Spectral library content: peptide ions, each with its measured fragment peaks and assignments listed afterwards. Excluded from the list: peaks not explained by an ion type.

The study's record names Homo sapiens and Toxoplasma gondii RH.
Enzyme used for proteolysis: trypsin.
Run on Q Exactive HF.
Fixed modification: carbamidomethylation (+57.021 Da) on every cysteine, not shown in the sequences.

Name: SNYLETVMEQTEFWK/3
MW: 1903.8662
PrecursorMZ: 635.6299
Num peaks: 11
120.081 27 imm(F)
136.076 16 imm(Y)
147.113 13 y(1)
159.093 8 imm(W)
202.083 13 b(2)
333.195 14 y(2)
365.147 20 b(3)
480.266 24 y(3)
710.349 100 y(5)
821.399 41 y(6)-17
838.409 45 y(6)
Probability: 98%

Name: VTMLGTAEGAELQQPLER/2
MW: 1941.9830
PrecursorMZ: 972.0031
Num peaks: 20
175.120 2 y(1)
314.154 7 b(3)-18
332.165 1 b(3)
497.272 3 y(4)-17
514.301 19 y(4)
625.337 2 y(5)-17
642.361 9 y(5)
656.346 3 b(7)-18
770.413 13 y(6)
883.503 19 y(7)
1012.545 29 y(8)
1083.581 25 y(9)
1123.575 4 y(10)-17
1140.604 99 y(10)
1251.628 11 y(11)-18
1269.647 68 y(11)
1340.688 58 y(12)
1441.738 40 y(13)
1480.735 21 y(14)-18
1498.756 100 y(14)
Probability: 99%

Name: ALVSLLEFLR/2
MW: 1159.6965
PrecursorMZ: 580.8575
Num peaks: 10
120.081 2 imm(F)
157.134 5 a(2)
175.120 3 y(1)
185.129 4 b(2)
564.311 7 y(4)
660.382 11 y(5)-17
677.395 22 y(5)
790.482 18 y(6)
877.517 100 y(7)
976.581 46 y(8)
Probability: 99%

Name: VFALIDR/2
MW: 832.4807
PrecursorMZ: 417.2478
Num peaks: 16
120.081 12 imm(F)
158.093 2 y(1)-17
175.119 13 y(1)
219.115 1 internal-FA
219.150 12 a(2)
247.145 5 b(2)
273.120 4 y(2)-17
290.145 2 y(2)
318.182 2 b(3)
332.197 2 internal-FAL
386.205 4 y(3)-17
403.232 10 y(3)
499.291 3 y(4)-17
516.316 24 y(4)
587.353 100 y(5)
734.422 58 y(6)
Probability: 99%